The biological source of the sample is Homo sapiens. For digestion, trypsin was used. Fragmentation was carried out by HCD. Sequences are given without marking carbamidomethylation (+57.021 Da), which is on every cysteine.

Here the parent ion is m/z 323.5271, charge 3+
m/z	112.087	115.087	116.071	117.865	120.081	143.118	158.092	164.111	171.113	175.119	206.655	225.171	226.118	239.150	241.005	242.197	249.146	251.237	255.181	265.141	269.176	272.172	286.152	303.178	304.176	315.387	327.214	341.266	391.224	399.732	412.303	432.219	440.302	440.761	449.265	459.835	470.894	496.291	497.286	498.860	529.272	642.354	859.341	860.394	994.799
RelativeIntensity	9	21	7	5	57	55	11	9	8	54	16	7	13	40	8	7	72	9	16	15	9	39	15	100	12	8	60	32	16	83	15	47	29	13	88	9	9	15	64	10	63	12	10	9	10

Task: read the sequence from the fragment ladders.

The precursor m/z of 323.5271 at charge 3+ translates to a neutral mass of 967.559 Da.

y series (read from the C-terminus; start 19.018, water plus a proton):
y1 175.119: +156.101 = R
y2 303.178: +128.059 = Q
y3 432.219: +129.041 = E
y4 529.272: +97.053 = P
y5 642.354: +113.082 = L/I
Delta (MH+ - last y): 326.21 = a gap, left open

The b ladder begins at 1.007 (a proton) and is read from the N-terminus:
b2 171.113: +170.106 = perhaps A + V, or G + L/I (order unknown)
b3 327.214: +156.101 = R
b4 440.302: +113.088 = L/I

Together the steps give <gap 170.106>RLPEQR, with each open stretch written as its mass. Read L as L or I.

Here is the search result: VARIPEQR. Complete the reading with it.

Gap 170.106 -> VA (170.106)
Its calculated mass is 967.556 Da, and the precursor gives 967.559.

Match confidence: high
Labelled peaks:
112.09 Imm-R-NH3
143.12 a2
158.09 y1-NH3
164.11 b3++
171.11 b2
175.12 y1
265.14 y4++
269.18 b5++
286.15 y2-NH3
303.18 y2
327.21 b3
391.22 y6-NH3++
399.73 y6++
412.30 a4
432.22 y3
440.30 b4
496.29 int. RIPE
529.27 y4
642.35 y5